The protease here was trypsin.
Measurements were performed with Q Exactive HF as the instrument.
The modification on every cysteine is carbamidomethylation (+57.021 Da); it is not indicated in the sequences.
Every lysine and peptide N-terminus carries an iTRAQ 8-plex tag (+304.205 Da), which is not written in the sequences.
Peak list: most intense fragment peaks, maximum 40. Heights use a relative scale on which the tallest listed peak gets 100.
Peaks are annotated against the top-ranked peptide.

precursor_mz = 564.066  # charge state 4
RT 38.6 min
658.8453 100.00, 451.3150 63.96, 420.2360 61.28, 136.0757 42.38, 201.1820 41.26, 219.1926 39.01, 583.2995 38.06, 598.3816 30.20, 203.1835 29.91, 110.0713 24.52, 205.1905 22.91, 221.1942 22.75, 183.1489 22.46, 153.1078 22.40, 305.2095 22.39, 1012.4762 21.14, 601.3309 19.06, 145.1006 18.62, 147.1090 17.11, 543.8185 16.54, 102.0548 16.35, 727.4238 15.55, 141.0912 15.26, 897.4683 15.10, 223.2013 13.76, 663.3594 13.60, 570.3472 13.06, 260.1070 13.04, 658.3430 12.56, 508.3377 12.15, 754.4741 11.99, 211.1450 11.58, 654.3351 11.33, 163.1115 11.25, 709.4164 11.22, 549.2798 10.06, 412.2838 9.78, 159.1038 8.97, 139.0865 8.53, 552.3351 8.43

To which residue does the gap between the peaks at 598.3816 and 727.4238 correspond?
Difference 129.0422, in line with glutamate (E) (residue mass 129.0426).

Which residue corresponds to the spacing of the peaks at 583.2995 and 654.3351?
For a gap of 71.0356, the match is alanine (A), with residue mass 71.0371.

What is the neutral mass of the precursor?
By the relation M = (m/z − 1.00728) × 4, M is 2252.235 Da.

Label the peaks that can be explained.
451.3150 (y1), 598.3816 (y2), 727.4238 (y3), 420.2360 (b1), 583.2995 (b2), 654.3351 (b3), 543.8185 (b4²⁺), 601.3309 (b5²⁺), 658.8453 (b6²⁺), 709.4164 (y3-H2O), 663.3594 (int KDD), 102.0548 (immonium E), 136.0757 (immonium Y), 305.2095 (whole tag)

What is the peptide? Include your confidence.
DYAKDDPLEFK (confident, 99%)

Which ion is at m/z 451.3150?
The peak at m/z 451.3150 is assigned to y1, which represents the last residue (K), charge 1+.